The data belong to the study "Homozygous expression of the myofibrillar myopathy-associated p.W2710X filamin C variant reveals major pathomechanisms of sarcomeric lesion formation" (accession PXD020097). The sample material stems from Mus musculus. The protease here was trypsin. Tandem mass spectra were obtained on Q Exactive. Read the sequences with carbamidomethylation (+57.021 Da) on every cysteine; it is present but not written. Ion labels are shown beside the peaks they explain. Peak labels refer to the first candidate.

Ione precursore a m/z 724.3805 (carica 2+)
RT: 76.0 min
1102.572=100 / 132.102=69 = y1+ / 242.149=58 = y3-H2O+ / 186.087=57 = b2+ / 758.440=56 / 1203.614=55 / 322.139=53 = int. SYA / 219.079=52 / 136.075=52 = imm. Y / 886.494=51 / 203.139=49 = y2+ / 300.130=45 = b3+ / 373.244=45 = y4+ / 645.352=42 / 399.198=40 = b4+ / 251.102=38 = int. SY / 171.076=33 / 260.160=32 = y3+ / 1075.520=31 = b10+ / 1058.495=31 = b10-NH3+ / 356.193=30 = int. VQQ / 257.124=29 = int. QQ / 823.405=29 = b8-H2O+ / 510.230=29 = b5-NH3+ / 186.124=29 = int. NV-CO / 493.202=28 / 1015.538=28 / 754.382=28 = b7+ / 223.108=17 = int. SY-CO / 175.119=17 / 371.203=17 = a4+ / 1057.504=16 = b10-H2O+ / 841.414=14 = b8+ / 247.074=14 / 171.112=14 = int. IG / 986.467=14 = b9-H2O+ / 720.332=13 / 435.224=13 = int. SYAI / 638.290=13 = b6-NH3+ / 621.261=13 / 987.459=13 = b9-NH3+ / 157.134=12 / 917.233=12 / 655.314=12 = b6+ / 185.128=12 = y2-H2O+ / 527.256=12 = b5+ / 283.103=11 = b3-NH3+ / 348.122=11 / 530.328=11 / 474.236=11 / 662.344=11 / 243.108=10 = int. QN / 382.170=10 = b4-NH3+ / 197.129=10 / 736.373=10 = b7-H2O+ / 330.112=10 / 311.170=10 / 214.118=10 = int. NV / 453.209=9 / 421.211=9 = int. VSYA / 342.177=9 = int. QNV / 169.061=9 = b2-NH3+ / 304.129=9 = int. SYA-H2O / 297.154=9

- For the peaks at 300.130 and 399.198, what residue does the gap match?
  Here the gap is 99.068, a match for valine (V) with its residue mass of 99.068.

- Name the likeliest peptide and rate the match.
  {"GQNVQQVSYAIGAL": "99%"}

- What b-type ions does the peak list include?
  b2, b3, b4, b5, b6, b7, b8 and b10.

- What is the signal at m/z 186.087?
  mz=186.087; ion=b2+; description=the first 2 residues (GQ), charge 1+

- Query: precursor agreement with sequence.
  Taking 724.3806 as the calculated m/z, the error equals -0.2 ppm.

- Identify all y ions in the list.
  y1, y2, y3 and y4.